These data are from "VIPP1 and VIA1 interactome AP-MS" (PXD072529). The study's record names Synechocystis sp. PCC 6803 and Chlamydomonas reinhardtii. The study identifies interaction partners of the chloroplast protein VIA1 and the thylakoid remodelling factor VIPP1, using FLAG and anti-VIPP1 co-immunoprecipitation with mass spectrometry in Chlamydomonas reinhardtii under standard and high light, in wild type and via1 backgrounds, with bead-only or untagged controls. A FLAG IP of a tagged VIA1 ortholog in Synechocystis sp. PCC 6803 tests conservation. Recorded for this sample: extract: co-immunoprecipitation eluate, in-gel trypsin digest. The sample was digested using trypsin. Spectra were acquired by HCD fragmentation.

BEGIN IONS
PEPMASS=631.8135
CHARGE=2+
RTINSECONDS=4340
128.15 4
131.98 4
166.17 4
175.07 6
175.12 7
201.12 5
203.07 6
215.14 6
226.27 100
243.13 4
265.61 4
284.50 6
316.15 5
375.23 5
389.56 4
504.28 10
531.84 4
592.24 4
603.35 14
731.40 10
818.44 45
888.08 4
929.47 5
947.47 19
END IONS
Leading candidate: SDLESQVESLR
Estimated confidence: 99%
Could also be: -
Mods: none; Theoretical neutral mass: 1261.6150 Da; Bond coverage: 8 of 10; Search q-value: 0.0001; Precursor neutral mass: 1261.612 Da; Order taken from the database: S1-D2, S9-L10
Fragment annotation: y7 818.44 | y8 947.47 | y5 603.35 | y4 504.28 | y6 731.40 | y1 175.12 | a2 175.07 | internal LE-28 215.14 | b2 203.07 | b3 316.15 | y8-18 929.47 | internal SL 201.12 | y3 375.23 | internal LE 243.13